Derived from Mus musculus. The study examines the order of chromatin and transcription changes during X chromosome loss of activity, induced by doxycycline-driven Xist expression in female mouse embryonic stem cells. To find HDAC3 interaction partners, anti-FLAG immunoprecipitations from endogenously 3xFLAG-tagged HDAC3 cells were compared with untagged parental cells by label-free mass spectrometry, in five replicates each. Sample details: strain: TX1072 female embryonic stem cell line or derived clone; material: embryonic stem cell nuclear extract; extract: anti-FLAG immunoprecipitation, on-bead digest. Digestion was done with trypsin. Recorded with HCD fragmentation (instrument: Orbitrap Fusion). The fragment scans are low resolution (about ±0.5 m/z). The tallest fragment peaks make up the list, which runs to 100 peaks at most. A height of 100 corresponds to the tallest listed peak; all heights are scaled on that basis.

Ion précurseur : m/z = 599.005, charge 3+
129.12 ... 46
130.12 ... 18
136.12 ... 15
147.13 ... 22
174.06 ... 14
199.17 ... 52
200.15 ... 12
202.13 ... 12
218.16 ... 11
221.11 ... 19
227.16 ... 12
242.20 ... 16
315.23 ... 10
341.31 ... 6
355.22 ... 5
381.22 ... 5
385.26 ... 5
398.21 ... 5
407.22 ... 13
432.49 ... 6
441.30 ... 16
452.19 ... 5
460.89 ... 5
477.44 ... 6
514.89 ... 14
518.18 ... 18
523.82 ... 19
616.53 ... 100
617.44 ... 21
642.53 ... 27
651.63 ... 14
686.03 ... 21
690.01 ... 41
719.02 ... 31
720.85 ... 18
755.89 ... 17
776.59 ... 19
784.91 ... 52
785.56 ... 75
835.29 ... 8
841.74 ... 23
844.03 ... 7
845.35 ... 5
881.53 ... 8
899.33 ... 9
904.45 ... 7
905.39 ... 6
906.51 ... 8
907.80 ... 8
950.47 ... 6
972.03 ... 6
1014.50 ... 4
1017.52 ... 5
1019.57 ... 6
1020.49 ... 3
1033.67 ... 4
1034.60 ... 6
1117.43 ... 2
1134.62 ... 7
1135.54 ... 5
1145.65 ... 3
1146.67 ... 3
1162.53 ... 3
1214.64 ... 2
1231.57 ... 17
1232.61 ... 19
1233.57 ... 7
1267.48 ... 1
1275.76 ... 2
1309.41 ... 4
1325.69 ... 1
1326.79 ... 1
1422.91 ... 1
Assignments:
| m/z | ion |
|---|---|
| 147.13 | y1 |
| 407.22 | y3 |
| 906.51 | y7 |
| 1034.60 | y8 |
| 1162.53 | y9 |
| 1325.69 | y10 |
| 720.85 | y11^2 |
| 784.91 | y12^2 |
| 523.82 | y12^3 |
| 841.74 | y13^2 |
| 227.16 | b2 |
| 355.22 | b3 |
| 381.22 | b6^2 |
| 1146.67 | b9 |
| 129.12 | y1-H2O |
| 242.20 | y2-H2O |
| 1145.65 | y9-NH3 |
| 452.19 | b4-H2O |
| 686.03 | b11-H2O^2 |
| 199.17 | a2 |
| 136.12 | Y immonium |
| 1326.79 | y10+i |
Hits:
- LIKDYQQKEIEFLK, 99%
Calculated monoisotopic mass: 1793.9927 Da | Matched intensity: 34% | Bonds covered: 10 of 13 | Protein's organism: Mus musculus | Precursor neutral mass: 1793.993 Da | Stretches of unproven order: K8-E9, I10-E11, F12-L13